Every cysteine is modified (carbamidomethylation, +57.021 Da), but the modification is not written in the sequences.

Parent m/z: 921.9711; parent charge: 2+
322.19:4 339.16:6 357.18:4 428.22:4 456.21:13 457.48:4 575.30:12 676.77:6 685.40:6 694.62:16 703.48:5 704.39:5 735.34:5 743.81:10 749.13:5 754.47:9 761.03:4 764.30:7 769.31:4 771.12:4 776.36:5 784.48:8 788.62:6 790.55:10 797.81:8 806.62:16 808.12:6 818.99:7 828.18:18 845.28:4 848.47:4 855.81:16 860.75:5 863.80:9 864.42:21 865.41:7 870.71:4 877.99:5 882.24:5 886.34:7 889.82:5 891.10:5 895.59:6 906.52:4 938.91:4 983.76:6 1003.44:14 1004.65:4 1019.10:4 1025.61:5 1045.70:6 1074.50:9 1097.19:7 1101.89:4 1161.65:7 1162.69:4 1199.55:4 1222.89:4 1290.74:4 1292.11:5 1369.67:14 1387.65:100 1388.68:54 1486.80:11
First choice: DKIVPESAGYRHTAEGL
Reliability: 99%
Mods: none | Calculated mass: 1841.9272 Da | Precursor error: +0.3 ppm | Source protein: UPF0047 protein C4A8.02c (SPAC4A8.02c, O14155) | Protein positions: 69-85 | Organism: Schizosaccharomyces pombe | Neutral mass: 1841.928 Da
Identified fragments:
339.16 b3-H2O
357.18 b3
428.22 a4
456.21 b4
694.62 y13++
743.81 y14++
754.47 b14-H2O++
769.31 b7
828.18 b15++
864.42 y16++
1003.44 y9
1074.50 y10
1161.65 y11
1162.69 y11 M+1
1199.55 b11-NH3
1369.67 y13-H2O
1387.65 y13
1388.68 y13 M+1
1486.80 y14

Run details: organism=Schizosaccharomyces pombe OY26. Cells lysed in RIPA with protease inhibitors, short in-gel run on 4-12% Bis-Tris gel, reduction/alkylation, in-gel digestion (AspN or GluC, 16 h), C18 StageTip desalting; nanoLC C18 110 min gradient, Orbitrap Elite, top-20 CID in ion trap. Experimental condition: strain: oy26; material: whole cell lysate; extract: in-gel digest with AspN. Proteins were cut into peptides with Asp-N. Fragmentation was carried out by CID, with LTQ Orbitrap Elite as the instrument. Fragment tolerance: 0.5 m/z.